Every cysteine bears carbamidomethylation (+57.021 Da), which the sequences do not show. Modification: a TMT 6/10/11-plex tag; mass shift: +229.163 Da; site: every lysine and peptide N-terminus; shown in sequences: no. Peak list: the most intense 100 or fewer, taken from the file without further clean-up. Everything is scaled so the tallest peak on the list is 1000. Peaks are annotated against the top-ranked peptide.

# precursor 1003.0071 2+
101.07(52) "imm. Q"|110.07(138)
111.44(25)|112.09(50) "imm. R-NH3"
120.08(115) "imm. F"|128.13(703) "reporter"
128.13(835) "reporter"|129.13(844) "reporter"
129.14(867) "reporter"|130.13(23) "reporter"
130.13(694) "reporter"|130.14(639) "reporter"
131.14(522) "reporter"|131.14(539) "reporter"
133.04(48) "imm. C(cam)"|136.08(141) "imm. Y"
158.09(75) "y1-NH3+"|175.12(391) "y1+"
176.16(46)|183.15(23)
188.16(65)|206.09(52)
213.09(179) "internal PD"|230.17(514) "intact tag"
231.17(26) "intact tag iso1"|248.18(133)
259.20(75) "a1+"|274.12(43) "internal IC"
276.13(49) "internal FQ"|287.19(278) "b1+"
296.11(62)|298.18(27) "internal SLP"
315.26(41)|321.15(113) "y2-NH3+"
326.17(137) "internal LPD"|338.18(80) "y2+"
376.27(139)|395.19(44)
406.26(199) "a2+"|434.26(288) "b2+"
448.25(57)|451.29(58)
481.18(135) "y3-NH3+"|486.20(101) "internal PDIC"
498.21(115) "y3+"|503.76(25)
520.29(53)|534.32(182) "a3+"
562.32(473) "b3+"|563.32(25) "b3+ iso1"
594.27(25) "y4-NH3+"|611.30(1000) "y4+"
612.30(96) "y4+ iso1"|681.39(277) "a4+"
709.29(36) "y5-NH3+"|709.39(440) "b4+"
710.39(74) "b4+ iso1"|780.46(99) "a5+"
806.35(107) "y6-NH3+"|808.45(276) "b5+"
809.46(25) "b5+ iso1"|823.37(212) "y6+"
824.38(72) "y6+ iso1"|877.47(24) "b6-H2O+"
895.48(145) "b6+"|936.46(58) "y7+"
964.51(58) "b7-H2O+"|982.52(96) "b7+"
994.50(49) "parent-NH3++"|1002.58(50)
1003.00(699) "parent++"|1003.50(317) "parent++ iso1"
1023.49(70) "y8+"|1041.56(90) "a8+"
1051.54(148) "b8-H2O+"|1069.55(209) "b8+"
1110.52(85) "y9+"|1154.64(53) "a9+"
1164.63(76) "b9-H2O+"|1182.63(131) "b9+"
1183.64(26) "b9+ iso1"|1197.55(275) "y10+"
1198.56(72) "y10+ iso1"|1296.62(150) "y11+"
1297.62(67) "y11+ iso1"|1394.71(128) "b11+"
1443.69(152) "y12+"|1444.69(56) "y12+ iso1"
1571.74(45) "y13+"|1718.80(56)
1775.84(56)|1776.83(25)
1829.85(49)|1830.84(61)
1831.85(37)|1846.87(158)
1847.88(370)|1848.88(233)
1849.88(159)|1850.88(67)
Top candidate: GFQFVSSSLPDICYR
Confidence: near certain
Modified residues: only the fixed ones
Elemental formula: C88[13C]4H138N21[15N]O26S
Calculated monoisotopic mass: 2003.9978 Da
Precursor error: +0.9 ppm
Cleavages seen: 13 of 14
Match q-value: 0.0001
Protein match: CCHC-type zinc finger nucleic acid binding protein (CNBP, P62633)
Residues: 42-56
Organism: Homo sapiens
Precursor neutral mass: 2004.000 Da
Stretches of unproven order: P10-D11

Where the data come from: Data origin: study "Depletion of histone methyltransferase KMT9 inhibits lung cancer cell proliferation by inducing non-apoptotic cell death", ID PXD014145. The sample originates from Homo sapiens. The sample: strain: A549; material: cells; time: 3 days after transfection; medium: DMEM with 10% fetal calf serum; mixed conditions: siControl and siKMT9alpha knock-down, 4 replicates each. Cleaved with trypsin. Data were collected with HCD fragmentation on Q Exactive.